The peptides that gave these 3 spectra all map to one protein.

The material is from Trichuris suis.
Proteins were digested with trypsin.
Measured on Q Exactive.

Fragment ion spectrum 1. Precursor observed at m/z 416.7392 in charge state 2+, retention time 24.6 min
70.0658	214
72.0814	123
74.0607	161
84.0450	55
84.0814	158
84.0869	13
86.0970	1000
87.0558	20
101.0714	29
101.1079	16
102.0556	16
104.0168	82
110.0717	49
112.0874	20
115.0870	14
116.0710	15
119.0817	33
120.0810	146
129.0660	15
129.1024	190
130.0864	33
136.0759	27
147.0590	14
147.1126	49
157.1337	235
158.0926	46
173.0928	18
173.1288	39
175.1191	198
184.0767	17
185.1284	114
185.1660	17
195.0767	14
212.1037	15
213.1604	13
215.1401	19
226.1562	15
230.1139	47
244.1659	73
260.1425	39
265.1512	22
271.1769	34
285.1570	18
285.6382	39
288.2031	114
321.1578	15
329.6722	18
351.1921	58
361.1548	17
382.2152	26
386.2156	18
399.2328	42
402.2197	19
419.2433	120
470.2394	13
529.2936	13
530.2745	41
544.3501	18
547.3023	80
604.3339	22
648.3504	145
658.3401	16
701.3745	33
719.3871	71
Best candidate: LATQMLR - high, 99%
Peak assignments:
- T immonium, 74.06
- Q-NH3 immonium, 84.05
- L/I immonium, 86.10
- Q immonium, 101.07
- R-NH3 immonium, 112.09
- a2, 157.13
- y1-NH3, 158.09
- int(AT), 173.09
- y1, 175.12
- b2, 185.13
- int(TQ-H2O), 212.10
- int(TQ), 230.11
- y2-NH3, 271.18
- y2, 288.20
- y6-H2O^2, 351.19
- int(TQM), 361.15
- y3-NH3, 402.22
- y3, 419.24
- y4-H2O, 529.29
- y4-NH3, 530.27
- y4, 547.30
- y5, 648.35
- y6-H2O, 701.37
- y6, 719.39

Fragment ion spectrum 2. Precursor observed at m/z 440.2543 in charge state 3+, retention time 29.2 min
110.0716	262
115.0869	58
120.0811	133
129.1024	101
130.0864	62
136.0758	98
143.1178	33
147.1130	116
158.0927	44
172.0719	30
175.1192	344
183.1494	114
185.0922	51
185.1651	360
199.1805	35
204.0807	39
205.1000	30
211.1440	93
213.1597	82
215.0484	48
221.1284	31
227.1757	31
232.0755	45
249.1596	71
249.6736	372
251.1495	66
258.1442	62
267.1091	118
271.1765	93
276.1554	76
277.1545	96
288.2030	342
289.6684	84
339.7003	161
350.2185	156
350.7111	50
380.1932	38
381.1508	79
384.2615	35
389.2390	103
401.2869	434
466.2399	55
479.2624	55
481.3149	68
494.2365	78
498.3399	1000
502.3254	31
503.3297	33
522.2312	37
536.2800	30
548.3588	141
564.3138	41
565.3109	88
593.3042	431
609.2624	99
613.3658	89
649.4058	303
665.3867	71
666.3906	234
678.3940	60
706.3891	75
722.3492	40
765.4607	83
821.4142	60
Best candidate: VLHEGGIDPLLR - high, 99%
Peak assignments:
- H immonium, 110.07
- y1-NH3, 158.09
- y1, 175.12
- int(PL-CO), 183.15
- a2, 185.17
- int(LL-CO), 199.18
- int(PL), 211.14
- b2, 213.16
- int(LL), 227.18
- y4^2, 249.67
- int(LH), 251.15
- int(HE), 267.11
- y2-NH3, 271.18
- y2, 288.20
- b3, 350.22
- int(LHE), 380.19
- int(HEGG), 381.15
- y3-NH3, 384.26
- y3, 401.29
- b4, 479.26
- y4-NH3, 481.31
- y4, 498.34
- b5, 536.28
- a6, 565.31
- b6, 593.30
- y5, 613.37
- a7, 678.39
- b7, 706.39
- y7-H2O, 765.46
- b8, 821.41

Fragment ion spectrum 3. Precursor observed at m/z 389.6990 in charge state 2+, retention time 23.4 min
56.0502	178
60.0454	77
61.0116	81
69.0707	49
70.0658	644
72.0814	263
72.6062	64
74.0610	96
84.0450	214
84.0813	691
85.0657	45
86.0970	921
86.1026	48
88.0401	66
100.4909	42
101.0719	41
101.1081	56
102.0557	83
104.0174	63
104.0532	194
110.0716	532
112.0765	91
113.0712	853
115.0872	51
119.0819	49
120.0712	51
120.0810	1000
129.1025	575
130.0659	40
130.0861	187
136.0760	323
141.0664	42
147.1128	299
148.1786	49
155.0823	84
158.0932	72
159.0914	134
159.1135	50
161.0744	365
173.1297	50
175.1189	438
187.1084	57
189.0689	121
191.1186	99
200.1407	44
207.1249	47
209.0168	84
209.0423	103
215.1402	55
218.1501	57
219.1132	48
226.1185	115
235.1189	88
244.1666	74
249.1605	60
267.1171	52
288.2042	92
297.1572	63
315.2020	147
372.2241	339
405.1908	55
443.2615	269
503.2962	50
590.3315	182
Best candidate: GMFAGPAK - high, 99%
Peak assignments:
- P immonium, 70.07
- K-NH3 immonium, 84.08
- K immonium, 101.11
- M immonium, 104.05
- F immonium, 120.08
- y1-H2O, 129.10
- y1-NH3, 130.09
- y1, 147.11
- a2, 161.07
- b2, 189.07
- y2-H2O, 200.14
- y2, 218.15
- int(AGP), 226.12
- int(AGPA), 297.16
- y3, 315.20
- y4, 372.22
- y5, 443.26
- y6, 590.33

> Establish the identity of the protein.
Uncharacterized protein (M513_05697, A0A085M887).